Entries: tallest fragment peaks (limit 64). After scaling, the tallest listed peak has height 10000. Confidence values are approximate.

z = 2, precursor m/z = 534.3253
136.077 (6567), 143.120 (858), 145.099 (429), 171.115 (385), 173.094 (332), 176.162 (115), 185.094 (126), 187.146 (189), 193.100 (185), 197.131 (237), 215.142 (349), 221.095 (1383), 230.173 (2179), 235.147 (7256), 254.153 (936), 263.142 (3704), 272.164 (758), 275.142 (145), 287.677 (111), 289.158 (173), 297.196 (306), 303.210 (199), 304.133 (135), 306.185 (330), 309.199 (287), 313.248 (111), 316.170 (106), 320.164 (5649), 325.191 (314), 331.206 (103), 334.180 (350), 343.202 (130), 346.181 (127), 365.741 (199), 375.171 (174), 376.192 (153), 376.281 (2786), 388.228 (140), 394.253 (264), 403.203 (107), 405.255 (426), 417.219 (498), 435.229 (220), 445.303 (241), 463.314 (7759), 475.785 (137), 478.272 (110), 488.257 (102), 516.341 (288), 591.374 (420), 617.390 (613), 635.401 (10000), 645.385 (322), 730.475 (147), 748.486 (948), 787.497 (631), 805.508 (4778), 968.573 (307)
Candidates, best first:
  VYGLTASK(tmt), 0.99
Modified residues: a TMT 6/10/11-plex tag on K8; Molecular formula: C46[13C]4H83N10[15N]O14; Theoretical neutral mass: 1066.6226 Da; Precursor error: +12.6 ppm; Share of listed intensity explained: 93%; Backbone bonds with an ion: 6 of 7; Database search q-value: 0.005; From protein: Putative cell wall binding repeat 2-containing protein (Dhaf_4483, B8FWI6); Location: 922-929; Organism: Desulfitobacterium hafniense; Measured neutral mass: 1066.636 Da
Ions assigned:
ion	m/z
Y immonium	136.08
internal-GL-CO	143.12
internal-TA-CO	145.10
internal-GL	171.12
internal-TA	173.09
internal-LT-CO	187.15
internal-YG-CO	193.10
internal-LT-H2O	197.13
internal-LT	215.14
internal-YG	221.10
whole tag	230.17
a2	235.15
internal-GLT-H2O	254.15
b2	263.14
internal-GLT	272.16
y4-H2O^2+	309.20
b3	320.16
internal-YGL	334.18
internal-GLTA	343.20
y5-H2O^2+	365.74
y1	376.28
y6-H2O^2+	394.25
internal-YGLT	435.23
y2-H2O	445.30
y2	463.31
y7-H2O^2+	475.79
y3-H2O	516.34
y4-H2O	617.39
y4	635.40
y5-H2O	730.48
y5	748.49
y6-H2O	787.50
y6	805.51
y7	968.57

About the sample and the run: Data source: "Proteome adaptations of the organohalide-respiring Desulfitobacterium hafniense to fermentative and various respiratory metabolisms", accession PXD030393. Organism: Desulfitobacterium hafniense DCB-2. Sample details: strain: DCB-2; material: cells; extract: OFF-Gel peptide fraction; fraction: 11. The sample was digested using trypsin. MS/MS on Orbitrap Fusion Lumos, fragmentation by HCD.